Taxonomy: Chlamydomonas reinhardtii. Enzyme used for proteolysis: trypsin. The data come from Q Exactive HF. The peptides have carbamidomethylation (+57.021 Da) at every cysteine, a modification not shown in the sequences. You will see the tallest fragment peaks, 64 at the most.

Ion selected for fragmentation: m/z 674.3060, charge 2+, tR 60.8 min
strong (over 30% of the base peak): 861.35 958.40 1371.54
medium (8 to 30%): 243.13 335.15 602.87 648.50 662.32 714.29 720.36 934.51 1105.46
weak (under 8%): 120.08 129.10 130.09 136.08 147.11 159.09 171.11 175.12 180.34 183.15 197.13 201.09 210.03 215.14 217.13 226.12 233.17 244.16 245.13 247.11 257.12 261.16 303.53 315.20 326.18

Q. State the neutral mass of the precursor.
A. With 1.00728 as the proton mass, (m/z − 1.00728) × 2 = 1346.597 Da.

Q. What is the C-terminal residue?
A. Arginine, i.e. R.

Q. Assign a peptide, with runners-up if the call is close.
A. IEFPFTYDCR (99%)

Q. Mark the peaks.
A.
958.40  y7
861.35  y6
335.15  y2
714.29  y5
243.13  b2
120.08  imm. F
215.14  a2
175.12  y1
245.13  int FP
136.08  imm. Y
217.13  int FP-CO

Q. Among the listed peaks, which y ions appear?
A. y1, y2, y5, y6 and y7.